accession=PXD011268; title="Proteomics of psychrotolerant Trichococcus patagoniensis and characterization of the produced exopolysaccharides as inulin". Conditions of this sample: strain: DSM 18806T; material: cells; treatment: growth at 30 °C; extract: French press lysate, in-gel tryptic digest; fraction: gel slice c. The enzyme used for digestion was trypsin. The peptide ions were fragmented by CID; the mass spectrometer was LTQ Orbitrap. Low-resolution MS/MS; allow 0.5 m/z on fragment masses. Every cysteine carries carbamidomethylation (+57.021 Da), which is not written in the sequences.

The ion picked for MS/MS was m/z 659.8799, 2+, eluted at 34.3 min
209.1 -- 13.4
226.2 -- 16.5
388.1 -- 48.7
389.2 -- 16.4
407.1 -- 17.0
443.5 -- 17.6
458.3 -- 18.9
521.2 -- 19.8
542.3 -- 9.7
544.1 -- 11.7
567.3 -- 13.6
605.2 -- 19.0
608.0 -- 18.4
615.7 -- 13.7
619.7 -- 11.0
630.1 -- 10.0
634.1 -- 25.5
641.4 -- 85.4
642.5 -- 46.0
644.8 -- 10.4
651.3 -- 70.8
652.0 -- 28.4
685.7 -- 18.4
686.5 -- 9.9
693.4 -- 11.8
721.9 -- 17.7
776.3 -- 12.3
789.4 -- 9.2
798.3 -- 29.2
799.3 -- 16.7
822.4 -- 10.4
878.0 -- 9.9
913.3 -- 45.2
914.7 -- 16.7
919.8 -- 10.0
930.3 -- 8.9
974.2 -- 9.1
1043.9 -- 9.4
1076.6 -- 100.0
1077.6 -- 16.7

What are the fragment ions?
b2-NH3+ at 226.2; b3-H2O+ at 388.1; y4+ at 458.3; b4+ at 521.2; b5+ at 634.1; p-H2O++ at 651.3; y7+ at 798.3; y7+ iso1 at 799.3; y8+ at 913.3; y9+ at 1076.6; y9+ iso1 at 1077.6

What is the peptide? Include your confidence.
NKYDINIIGLR (very high)

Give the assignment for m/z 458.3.
For m/z 458.3, the assignment is y4+: the last 4 residues (IGLR), charge 1+.